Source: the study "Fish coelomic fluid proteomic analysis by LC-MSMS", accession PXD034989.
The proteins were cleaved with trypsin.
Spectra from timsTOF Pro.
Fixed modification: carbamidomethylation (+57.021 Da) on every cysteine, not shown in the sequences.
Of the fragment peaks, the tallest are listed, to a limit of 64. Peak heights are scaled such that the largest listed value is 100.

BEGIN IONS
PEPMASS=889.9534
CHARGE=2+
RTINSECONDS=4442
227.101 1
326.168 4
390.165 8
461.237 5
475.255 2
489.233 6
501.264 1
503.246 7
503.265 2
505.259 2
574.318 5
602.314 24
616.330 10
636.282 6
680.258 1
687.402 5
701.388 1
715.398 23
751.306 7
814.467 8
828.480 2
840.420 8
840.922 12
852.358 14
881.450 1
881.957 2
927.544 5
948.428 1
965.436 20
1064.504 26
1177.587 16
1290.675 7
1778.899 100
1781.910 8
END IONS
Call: VPEYLIVITDGESTDK [0.99]
Molecular formula: C79H127N17O29
Calculated monoisotopic mass: 1777.8986 Da
Error: -3.5 ppm
Bond coverage: 9 of 15
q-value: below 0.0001
From protein: VWFA domain-containing protein (A0A8C9XHF1)
Location: 724-739
Measured neutral mass: 1777.892 Da
Marked peaks:
1778.899,p
1064.504,y10
602.314,b5
715.398,b6
965.436,y9
1177.587,y11
852.358,y8
840.922,y15²⁺ isotope
616.330,int. PEYLI
814.467,b7
390.165,int. PEY
840.420,y15²⁺
751.306,y7
503.246,int. PEYL
1290.675,y12
489.233,b4
636.282,y6
927.544,b8
461.237,a4
687.402,a6
574.318,a5
326.168,b3
227.101,int. PE